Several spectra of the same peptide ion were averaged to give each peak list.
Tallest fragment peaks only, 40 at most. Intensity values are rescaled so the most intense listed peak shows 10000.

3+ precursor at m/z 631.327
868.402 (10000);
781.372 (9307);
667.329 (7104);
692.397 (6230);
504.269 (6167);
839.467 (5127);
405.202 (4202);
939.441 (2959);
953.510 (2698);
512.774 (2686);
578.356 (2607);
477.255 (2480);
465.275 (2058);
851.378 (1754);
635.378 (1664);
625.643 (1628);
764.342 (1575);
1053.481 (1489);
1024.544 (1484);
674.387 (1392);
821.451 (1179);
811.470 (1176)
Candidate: IHTILGGFNASNYVTER 98%
Mods: none
Formula: C84H130N24O26
Calculated monoisotopic mass: 1890.9588 Da
Explained intensity: 100%
Backbone bonds with an ion: 11 of 16
Residues whose order the peaks leave open: I1-I4, T15-R17
Identified fragments:
mz,ion
405.202,y3
504.269,y4
667.329,y5
781.372,y6
868.402,y7
939.441,y8
1053.481,y9
465.275,b4
578.356,b5
635.378,b6
692.397,b7
839.467,b8
953.510,b9
477.255,b9²⁺
1024.544,b10
512.774,b10²⁺
764.342,y6-NH3
851.378,y7-NH3
674.387,b7-H2O
821.451,b8-H2O
811.470,a8
625.643,prec-NH3³⁺

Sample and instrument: Sample origin: Zea mays. Frag. method: CID.